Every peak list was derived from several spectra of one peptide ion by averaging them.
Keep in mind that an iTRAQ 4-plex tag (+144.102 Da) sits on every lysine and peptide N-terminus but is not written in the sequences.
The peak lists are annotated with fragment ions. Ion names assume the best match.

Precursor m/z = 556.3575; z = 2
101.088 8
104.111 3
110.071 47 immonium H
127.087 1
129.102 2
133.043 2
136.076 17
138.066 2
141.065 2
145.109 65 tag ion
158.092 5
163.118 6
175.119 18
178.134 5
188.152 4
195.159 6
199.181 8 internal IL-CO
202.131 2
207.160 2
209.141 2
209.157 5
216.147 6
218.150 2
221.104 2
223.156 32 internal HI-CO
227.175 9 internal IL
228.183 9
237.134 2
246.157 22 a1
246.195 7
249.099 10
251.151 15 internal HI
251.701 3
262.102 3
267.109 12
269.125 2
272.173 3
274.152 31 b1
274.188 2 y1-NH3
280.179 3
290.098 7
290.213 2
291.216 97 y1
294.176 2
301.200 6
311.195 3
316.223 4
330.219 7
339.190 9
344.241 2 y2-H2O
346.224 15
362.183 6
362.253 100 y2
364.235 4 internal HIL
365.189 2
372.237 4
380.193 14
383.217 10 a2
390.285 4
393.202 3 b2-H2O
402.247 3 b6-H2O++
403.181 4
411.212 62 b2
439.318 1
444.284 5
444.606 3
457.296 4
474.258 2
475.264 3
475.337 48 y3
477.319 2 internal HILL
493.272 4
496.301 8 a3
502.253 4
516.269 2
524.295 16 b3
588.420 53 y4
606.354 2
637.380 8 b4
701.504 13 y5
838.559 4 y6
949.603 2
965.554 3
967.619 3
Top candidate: EHILLAK 99%
Theoretical neutral mass: 1110.7005 Da
Matched intensity: 70%
From protein: Elongation factor Tu, chloroplastic (TUFA, P17745)
Position in protein: 185-191
Taxon: Arabidopsis thaliana

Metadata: The sample was sourced from Arabidopsis thaliana. Ions fragmented via HCD.